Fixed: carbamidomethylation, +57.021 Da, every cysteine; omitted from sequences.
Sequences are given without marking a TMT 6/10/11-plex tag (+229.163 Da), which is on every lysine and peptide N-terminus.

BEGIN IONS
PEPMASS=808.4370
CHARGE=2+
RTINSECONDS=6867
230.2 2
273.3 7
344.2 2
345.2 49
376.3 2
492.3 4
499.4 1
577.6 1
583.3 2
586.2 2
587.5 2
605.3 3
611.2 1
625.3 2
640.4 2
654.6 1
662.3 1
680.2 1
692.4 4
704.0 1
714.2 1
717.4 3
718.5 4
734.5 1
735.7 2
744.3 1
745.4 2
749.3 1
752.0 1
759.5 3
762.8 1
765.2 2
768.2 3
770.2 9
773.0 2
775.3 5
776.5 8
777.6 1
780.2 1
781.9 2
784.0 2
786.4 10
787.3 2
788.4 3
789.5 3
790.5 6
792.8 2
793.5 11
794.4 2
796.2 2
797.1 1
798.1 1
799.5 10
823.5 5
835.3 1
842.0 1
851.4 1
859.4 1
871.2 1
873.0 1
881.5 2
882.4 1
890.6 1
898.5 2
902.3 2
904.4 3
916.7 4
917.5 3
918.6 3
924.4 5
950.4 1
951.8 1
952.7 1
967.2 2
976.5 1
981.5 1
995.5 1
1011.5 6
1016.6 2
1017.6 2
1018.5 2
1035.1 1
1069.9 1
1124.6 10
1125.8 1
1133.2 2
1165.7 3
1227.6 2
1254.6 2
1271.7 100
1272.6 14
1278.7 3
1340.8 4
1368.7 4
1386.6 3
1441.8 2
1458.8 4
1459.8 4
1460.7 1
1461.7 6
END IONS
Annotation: {"823.5": "y6", "924.4": "y7 +T", "1011.5": "y8 +S", "1124.6": "y9 +L", "1271.7": "y10 +F", "345.2": "b1 +N(+0.98)", "492.3": "b2 +F", "605.3": "b3 +L", "692.4": "b4 +S", "793.5": "b5 +T", "1018.5": "b7 +PQ", "1165.7": "b8 +F", "1278.7": "b9 +L", "1441.8": "b10 +Y", "776.5": "b5-NH3", "799.5": "precursor-H2O 2+", "777.6": "b5-NH3 isotope", "794.4": "b5 isotope", "1125.8": "y9 isotope", "1272.6": "y10 isotope"}
Match: N(+0.98)FLSTPQFLYR [near certain, 98%]
Modified residues: deamidation on N1
Formula: C74[13C]4H115N16[15N]O20
Monoisotopic mass: 1614.8609 Da
Share of listed intensity explained: 57%
Backbone bonds with an ion: 9 of 10
Taxon: Homo sapiens
Order not shown by the fragments: P6-Q7

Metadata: Sample organism: Homo sapiens. Recorded for this sample: fraction: 17. Proteolysis: trypsin. Instrument: Orbitrap Fusion Lumos; fragmentation: CID. Fragment m/z values are accurate only to about 0.5.